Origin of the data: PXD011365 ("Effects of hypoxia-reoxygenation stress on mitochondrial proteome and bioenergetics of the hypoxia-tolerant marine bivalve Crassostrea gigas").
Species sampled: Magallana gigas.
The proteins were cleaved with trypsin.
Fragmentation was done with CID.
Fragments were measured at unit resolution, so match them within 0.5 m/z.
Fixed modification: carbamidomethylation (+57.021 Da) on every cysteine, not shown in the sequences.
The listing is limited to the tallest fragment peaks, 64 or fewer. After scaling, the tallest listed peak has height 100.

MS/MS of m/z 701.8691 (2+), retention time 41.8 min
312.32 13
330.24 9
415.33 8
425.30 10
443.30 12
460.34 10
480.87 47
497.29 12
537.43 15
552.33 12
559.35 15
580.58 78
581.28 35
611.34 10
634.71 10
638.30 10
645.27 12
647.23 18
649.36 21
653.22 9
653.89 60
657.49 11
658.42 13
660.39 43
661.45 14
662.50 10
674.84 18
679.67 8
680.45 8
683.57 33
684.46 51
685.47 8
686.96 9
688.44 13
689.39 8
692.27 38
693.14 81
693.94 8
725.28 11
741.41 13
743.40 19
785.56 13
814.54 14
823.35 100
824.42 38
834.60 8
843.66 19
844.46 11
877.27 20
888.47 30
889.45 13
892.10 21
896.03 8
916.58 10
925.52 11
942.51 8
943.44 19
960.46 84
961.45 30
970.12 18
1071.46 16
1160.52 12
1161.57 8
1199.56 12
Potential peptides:
1) LESIHYTVQQGK - 99%
Modifications: none
Calculated mass: 1401.7252 Da
Precursor error: -1.1 ppm
Matched intensity: 50%
Backbone bonds with an ion: 10 of 11
Neutral mass: 1401.724 Da
Residues the ladder does not order: G11-K12
Ion assignments: 460.34 (y4), 559.35 (y5), 660.39 (y6), 823.35 (y7), 960.46 (y8), 480.87 (y8++), 537.43 (y9++), 1160.52 (y10), 581.28 (y10++), 645.27 (y11++), 330.24 (b3), 443.30 (b4), 743.40 (b6), 943.44 (b8), 1071.46 (b9), 1199.56 (b10), 942.51 (y8-H2O), 425.30 (b4-H2O), 725.28 (b6-H2O), 925.52 (b8-H2O), 415.33 (a4), 552.33 (a5), 693.14 (prec-H2O++), 661.45 (y6 iso1), 824.42 (y7 iso1), 961.45 (y8 iso1), 1161.57 (y10 iso1)